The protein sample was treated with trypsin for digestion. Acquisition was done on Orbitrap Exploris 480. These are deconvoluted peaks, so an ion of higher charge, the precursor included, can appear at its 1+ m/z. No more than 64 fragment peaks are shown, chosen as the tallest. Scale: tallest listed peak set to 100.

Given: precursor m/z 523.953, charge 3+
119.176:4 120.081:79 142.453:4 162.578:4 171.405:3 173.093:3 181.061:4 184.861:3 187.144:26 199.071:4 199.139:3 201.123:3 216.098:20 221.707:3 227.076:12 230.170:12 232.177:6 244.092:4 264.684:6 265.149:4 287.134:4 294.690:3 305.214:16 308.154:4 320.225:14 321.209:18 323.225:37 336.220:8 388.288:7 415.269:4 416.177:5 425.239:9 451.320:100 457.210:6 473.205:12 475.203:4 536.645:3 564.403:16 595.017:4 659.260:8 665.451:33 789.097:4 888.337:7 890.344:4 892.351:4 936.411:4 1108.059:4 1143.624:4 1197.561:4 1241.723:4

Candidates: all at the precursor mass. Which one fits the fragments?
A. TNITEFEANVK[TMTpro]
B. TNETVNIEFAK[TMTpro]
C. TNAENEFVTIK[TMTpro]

C; TNAENEFVTIK[TMTpro].

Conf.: 0.99
Ions assigned:
451.320 y1
564.403 y2
665.451 y3
216.098 b2
287.134 b3
416.177 b4
659.260 b6
199.071 b2-17
201.123 int VT
244.092 int EN
120.081 Imm-F
305.214 tag ion